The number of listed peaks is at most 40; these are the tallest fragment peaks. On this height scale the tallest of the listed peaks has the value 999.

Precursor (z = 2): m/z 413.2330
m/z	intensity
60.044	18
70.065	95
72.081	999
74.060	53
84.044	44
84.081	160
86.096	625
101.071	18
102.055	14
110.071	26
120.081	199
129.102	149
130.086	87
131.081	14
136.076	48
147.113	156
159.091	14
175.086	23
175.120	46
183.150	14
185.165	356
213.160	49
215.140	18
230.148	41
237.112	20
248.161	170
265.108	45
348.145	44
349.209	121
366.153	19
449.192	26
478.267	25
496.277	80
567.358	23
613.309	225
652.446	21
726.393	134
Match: VLHVDSR (confidence 0.75)
Neutral mass: 824.451 Da
Assignments: immonium S at 60.044, immonium V at 72.081, immonium L/I at 86.096, immonium H at 110.071, y1 at 175.120, a2 at 185.165, b2 at 213.160, y5 at 613.309, y6 at 726.393

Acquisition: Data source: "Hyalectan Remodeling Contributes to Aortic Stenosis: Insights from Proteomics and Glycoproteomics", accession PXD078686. Material from Homo sapiens was analysed. Sample conditions: material: aortic valve leaflet; extract: 4 M guanidine hydrochloride extract (core matrisome), deglycosylated. Proteins were digested with trypsin. How were the spectra acquired? On Q Exactive HF, using HCD.